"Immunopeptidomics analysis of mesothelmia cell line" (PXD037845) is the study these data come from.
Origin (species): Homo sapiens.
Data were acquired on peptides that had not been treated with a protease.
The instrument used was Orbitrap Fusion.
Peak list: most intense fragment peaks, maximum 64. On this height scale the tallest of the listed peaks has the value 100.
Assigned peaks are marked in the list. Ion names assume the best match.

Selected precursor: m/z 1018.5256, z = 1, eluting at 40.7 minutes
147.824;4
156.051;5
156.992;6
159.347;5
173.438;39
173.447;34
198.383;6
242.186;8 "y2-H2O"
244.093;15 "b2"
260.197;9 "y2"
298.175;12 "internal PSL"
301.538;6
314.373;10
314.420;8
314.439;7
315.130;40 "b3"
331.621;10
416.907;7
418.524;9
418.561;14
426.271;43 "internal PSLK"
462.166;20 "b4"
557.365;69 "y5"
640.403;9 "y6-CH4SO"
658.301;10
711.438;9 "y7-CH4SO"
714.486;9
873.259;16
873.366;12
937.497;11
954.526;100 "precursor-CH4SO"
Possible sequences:
1. NEAM(+15.99)PSLKI (very strong)
Mods: oxidation on M4
Molecular formula: C43H75N11O15S
Mass error: +1.8 ppm
Intensity explained: 60%
Protein: Keratinocyte-associated transmembrane protein 2 (KCT2, Q8NC54)
Residues: 251-259
Protein's organism: Homo sapiens
Measured neutral mass: 1017.518 Da